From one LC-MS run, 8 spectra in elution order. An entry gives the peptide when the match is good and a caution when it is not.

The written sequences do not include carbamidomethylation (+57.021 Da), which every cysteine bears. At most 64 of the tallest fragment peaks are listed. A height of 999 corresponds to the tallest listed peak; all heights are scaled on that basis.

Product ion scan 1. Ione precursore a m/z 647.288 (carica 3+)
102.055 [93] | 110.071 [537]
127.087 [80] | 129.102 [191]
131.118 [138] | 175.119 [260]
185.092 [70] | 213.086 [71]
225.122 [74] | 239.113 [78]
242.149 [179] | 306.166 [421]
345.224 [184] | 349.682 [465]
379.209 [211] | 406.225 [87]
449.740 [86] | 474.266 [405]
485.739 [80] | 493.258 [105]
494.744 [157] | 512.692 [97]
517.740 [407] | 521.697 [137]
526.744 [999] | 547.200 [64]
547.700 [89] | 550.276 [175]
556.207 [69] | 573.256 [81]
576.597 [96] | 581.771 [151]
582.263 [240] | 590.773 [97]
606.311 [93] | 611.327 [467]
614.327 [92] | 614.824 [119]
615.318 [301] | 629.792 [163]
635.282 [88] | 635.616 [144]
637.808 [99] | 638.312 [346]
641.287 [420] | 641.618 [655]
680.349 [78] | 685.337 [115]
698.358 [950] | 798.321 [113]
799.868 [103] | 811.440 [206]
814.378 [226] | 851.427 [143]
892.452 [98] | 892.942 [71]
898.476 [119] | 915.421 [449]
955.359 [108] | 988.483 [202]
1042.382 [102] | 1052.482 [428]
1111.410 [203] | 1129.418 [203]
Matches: not identified
Several fragments fit a peptide of similar m/z: IQHTETVM(+15.99)YR, charge 2, m/z 647.32; its peaks: y1 175.12, b2 242.15, b3 379.21, y5 685.34, y6 814.38, y7 915.42, y8 1052.48

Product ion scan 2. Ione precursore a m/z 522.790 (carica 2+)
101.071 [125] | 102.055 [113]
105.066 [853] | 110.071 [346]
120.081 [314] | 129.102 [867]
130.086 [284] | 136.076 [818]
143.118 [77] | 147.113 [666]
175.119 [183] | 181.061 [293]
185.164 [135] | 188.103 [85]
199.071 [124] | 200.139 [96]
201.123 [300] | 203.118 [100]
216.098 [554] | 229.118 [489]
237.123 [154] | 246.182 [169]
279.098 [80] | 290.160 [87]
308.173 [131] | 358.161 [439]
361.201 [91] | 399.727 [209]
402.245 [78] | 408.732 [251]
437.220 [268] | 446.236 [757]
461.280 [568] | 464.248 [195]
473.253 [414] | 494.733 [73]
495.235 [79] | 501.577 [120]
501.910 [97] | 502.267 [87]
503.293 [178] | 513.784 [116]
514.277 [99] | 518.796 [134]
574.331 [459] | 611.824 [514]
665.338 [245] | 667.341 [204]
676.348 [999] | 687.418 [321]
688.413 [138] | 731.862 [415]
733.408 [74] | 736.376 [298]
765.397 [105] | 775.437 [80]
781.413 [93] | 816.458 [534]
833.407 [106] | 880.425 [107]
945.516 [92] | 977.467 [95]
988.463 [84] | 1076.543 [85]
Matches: not identified

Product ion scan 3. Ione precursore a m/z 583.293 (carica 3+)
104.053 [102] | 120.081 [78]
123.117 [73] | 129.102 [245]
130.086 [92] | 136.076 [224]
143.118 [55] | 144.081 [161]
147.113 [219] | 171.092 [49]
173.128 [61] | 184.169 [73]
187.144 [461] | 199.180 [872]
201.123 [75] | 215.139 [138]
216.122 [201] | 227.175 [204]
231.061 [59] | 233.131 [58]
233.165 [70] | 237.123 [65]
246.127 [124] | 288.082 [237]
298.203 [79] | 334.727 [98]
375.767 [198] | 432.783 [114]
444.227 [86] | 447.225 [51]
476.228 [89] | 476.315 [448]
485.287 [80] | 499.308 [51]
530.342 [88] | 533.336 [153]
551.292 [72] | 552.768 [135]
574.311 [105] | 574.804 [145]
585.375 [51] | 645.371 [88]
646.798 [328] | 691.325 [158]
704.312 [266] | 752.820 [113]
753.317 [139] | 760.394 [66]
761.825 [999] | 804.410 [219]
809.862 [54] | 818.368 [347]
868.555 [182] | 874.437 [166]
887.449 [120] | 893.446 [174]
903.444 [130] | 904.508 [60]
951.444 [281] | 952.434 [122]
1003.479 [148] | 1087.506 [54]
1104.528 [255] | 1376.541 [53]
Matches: unassigned

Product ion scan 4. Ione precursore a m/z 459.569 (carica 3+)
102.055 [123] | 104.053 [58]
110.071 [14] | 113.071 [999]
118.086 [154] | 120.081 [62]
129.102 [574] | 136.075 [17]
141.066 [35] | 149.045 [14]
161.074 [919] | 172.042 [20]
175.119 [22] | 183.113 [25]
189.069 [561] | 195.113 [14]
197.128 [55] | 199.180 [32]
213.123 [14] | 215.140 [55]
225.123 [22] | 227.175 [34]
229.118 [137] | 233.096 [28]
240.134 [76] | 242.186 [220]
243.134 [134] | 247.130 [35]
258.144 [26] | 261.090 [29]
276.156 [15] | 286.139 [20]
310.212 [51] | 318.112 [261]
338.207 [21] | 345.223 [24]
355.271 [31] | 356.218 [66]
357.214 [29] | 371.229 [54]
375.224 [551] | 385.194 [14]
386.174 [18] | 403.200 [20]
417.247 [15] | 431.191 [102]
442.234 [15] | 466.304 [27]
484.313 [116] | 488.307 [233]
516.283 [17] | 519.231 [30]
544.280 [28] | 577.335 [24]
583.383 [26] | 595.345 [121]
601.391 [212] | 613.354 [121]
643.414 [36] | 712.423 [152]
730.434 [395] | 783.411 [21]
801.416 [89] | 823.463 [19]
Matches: unassigned
Several fragments fit a peptide of similar m/z: GMELIKEV, charge 2, m/z 459.75; its peaks: y1 118.09, b2 189.07, y2 247.13, b3 318.11, y3 375.22, y4 488.31, b5 544.28, y5 601.39, y6 730.43, b7 801.42

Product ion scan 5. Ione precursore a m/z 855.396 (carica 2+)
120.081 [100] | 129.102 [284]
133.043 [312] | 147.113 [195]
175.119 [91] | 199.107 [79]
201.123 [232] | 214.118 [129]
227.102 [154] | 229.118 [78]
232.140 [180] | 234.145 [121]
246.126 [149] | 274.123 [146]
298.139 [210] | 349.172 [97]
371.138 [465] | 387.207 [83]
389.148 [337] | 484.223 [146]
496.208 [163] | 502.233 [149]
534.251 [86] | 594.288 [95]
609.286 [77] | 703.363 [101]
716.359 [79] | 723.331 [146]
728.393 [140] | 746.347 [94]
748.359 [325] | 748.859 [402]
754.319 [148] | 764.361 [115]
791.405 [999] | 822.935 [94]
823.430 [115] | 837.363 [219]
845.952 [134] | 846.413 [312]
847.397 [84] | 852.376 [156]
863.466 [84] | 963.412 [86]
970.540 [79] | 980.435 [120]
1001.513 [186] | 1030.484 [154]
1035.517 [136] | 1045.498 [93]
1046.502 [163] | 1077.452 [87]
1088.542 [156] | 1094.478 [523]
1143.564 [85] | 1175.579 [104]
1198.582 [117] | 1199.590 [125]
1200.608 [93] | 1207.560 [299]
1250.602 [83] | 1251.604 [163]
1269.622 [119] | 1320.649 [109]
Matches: none found
Several fragments fit a peptide of similar m/z: EVCLLNQENIM(+15.99)DSK, charge 2, m/z 854.90; its peaks: y1 147.11, b2 229.12, y2 234.15, y3 349.17, b3 389.15, y4 496.21, b4 502.23, y6 723.33, y7 852.38, y8 980.44, y9 1094.48, y10 1207.56, y11 1320.65

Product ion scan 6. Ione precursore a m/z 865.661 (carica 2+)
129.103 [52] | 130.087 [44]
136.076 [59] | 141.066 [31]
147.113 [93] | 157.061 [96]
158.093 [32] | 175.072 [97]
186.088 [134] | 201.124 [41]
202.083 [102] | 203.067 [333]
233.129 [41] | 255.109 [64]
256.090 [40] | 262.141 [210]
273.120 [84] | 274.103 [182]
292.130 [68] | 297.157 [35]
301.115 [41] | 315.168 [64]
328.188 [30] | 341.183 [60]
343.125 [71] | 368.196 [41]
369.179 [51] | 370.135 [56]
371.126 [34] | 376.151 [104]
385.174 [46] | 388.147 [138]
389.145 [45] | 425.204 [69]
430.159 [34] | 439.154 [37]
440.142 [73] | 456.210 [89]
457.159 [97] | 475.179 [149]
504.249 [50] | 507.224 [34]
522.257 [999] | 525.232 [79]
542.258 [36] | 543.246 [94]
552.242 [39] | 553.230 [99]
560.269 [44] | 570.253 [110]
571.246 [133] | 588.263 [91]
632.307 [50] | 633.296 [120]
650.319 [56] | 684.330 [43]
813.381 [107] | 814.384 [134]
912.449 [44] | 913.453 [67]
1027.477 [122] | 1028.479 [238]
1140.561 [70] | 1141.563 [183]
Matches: unknown
Several fragments fit a peptide of similar m/z: SDANSLIDVYQPYDK, charge 2, m/z 864.41; its peaks: y1 147.11, b2 203.07, y2 262.14, b3 274.10, b4 388.15, y3 425.20, b5 475.18, y4 522.26, b6 588.26, y5 650.32, y6 813.38, y7 912.45, y8 1027.48, y9 1140.56

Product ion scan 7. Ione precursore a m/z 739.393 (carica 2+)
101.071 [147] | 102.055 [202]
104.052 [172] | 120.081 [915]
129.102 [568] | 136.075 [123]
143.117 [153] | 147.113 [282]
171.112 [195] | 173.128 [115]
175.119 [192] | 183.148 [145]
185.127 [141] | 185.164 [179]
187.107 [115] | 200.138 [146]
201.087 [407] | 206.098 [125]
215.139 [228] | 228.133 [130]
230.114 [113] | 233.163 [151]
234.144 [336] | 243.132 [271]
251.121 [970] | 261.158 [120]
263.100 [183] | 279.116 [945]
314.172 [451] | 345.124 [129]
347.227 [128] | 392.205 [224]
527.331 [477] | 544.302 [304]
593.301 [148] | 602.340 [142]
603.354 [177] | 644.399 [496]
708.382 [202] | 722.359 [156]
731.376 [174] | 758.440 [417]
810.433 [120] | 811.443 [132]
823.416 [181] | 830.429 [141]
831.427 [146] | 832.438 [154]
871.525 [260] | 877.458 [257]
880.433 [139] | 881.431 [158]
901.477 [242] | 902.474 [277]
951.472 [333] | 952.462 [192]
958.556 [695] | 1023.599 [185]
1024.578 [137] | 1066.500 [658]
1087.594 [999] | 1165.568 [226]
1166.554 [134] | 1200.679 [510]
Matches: unassigned
Several fragments fit a peptide of similar m/z: MFLESINPSLISK, charge 2, m/z 739.90; its peaks: y1 147.11, y2 234.14, b2 279.12, y3 347.23, y6 644.40, y7 758.44, y8 871.53, y9 958.56, y10 1087.59, y11 1200.68

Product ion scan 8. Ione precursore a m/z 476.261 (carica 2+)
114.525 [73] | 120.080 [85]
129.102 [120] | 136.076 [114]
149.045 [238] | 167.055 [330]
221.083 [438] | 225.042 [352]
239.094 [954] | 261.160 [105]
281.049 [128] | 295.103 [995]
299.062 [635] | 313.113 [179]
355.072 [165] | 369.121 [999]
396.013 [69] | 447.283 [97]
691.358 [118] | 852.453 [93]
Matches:
- FIIDTTNK, probability 0.40
Assignments:
y1-H2O 129.10
b6 691.36
b2 261.16
Imm-F 120.08

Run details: Digestion protease: trypsin. Instrument: Orbitrap Exploris 480, HCD.